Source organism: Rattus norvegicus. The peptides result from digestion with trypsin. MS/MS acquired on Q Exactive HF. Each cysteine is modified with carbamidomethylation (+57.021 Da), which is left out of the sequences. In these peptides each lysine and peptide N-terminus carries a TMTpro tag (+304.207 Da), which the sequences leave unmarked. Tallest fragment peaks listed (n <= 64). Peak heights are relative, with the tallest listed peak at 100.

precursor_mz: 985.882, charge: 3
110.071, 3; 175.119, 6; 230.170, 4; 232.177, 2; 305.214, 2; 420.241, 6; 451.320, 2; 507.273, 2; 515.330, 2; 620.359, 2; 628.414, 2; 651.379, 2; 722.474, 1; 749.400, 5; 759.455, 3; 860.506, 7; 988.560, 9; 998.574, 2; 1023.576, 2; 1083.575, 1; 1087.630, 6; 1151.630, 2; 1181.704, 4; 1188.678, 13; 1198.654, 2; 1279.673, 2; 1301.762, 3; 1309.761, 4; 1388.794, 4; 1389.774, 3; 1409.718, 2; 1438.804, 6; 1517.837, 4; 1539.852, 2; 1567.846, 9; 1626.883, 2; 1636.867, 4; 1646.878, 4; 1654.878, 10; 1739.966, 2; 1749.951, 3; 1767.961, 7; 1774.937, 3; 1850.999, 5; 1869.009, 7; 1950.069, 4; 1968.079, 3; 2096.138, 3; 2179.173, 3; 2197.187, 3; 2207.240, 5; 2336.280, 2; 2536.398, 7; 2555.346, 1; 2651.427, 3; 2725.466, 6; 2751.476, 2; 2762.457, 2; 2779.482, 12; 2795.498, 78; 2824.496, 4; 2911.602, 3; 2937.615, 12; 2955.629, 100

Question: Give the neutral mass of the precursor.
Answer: Using (m/z − 1.00728) × 3, the mass is 2954.624 Da.

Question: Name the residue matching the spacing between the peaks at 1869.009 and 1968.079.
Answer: The match is valine (V): gap 99.070, residue mass 99.068.

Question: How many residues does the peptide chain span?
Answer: Number of residues: 20.

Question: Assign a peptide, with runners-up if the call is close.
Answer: DSLEKQEESITVQTMINILR (prob. 99%)

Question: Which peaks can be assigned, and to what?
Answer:
ion	m/z
y1	175.119
tag ion	305.214
b1	420.241
b2	507.273
y4	515.330
b3	620.359
y5	628.414
y11^2+	651.379
b4	749.400
y6	759.455
y7	860.506
y8	988.560
y9	1087.630
b5	1181.704
y10	1188.678
y11	1301.762
b6	1309.761
y12	1388.794
b7	1438.804
y13	1517.837
a8	1539.852
b8	1567.846
a9	1626.883
b9-H2O	1636.867
y14	1646.878
b9	1654.878
a10	1739.966
b10-H2O	1749.951
b10	1767.961
y15	1774.937
b11-H2O	1850.999
b11	1869.009
b12-H2O	1950.069
b12	1968.079
b13	2096.138
b14-H2O	2179.173
b14	2197.187
y16	2207.240
y17	2336.280
y19	2536.398
b17	2555.346
b18-NH3	2651.427
prec	2955.629

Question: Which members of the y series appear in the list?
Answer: y1, y4, y5, y6, y7, y8, y9, y10, y11, y12, y13, y14, y15, y16, y17 and y19.

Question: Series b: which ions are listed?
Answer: b1, b2, b3, b4, b5, b6, b7, b8, b9, b10, b11, b12, b13, b14 and b17.

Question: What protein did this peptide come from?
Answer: Secernin-1 (Scrn1, Q6AY84), residues 240 to 259.

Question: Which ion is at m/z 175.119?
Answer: The m/z 175.119 peak is y1, meaning the last residue (R), charge 1+.